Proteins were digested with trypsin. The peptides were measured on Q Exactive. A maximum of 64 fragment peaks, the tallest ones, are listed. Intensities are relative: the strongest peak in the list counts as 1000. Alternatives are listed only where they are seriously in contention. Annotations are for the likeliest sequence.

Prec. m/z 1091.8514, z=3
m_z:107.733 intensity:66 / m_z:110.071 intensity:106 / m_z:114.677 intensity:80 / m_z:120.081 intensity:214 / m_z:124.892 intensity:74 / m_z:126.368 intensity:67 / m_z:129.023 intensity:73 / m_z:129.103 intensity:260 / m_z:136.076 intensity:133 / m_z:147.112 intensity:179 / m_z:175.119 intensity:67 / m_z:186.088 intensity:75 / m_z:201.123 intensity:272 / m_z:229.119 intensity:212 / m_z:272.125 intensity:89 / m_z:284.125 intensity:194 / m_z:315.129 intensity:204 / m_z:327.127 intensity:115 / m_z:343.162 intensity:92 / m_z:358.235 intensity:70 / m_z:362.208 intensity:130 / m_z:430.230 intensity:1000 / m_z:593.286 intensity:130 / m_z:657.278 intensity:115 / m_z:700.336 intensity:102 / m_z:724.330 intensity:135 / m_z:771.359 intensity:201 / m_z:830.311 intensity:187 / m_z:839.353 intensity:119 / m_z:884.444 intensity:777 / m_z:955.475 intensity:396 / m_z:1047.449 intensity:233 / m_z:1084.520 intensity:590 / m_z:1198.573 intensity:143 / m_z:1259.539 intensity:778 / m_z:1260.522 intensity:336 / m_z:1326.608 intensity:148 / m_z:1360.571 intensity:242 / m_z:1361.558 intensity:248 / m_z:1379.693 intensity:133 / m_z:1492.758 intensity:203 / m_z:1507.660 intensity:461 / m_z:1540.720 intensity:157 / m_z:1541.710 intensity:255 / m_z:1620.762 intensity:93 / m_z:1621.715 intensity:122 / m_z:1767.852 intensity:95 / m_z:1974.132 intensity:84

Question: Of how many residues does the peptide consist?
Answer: Length: 30 residues.

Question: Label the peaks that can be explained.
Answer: 110.071 = immonium H, 120.081 = immonium F, 129.103 = y1-H2O, 136.076 = immonium Y, 147.112 = y1, 186.088 = internal-NA, 201.123 = a2, 229.119 = b2, 272.125 = internal-GVD, 284.125 = internal-PDA, 315.129 = internal-AEN, 343.162 = internal-AGVD, 362.208 = internal-LFT, 430.230 = y4, 593.286 = y5, 700.336 = b6, 724.330 = y6, 771.359 = b7, 839.353 = y7, 884.444 = b8, 955.475 = b9, 1047.449 = y9, 1084.520 = b10, 1198.573 = b11, 1259.539 = y11, 1326.608 = b13, 1360.571 = y12, 1507.660 = y13, 1540.720 = b15, 1541.710 = b15 iso1, 1620.762 = y14

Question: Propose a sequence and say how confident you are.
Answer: DIERDAALAENAGVDILFTPDAHDMYPGEK
Reliability: 99%

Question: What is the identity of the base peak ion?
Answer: The ion at m/z 430.230 is y4, corresponding to the last 4 residues (PGEK), charge 1+.

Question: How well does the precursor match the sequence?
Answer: Theory gives m/z 1091.8505; the error is then +0.9 ppm.